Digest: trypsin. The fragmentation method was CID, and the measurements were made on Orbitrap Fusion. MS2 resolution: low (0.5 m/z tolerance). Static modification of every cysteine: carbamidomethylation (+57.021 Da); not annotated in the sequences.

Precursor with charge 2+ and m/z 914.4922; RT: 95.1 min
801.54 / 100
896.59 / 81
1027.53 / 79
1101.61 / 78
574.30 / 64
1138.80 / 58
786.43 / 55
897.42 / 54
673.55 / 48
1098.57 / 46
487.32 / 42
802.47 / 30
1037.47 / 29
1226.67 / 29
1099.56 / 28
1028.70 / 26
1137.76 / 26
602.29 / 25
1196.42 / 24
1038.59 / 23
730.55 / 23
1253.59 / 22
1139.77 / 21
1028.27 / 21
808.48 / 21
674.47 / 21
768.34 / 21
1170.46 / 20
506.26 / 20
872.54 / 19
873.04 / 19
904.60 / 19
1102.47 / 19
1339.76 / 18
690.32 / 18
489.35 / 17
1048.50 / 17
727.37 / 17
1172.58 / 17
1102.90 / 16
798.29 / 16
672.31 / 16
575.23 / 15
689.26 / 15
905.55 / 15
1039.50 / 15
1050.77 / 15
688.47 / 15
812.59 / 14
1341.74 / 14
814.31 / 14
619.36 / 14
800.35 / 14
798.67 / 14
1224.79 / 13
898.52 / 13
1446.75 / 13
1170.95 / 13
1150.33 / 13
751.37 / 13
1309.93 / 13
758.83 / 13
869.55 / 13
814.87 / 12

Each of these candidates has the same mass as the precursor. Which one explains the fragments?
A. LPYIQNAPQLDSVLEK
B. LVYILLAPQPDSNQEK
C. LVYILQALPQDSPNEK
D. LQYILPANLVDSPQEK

LVYILQALPQDSPNEK (C). How many b and y ions match? 10 for A, 7 for B, 15 for C and 1 for D.

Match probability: 98%
Matched peaks:
b7	801.54
b8-H2O	896.59
y9	1027.53
y5	574.30
b8-H2O iso1	897.42
y10	1098.57
y4	487.32
b7 iso1	802.47
y11	1226.67
y10 iso1	1099.56
b6	730.55
y14++	808.48
y12	1339.76
b4	489.35
y6-NH3	672.31
y5 iso1	575.23
y6	689.26
b12	1341.74
y7-NH3	800.35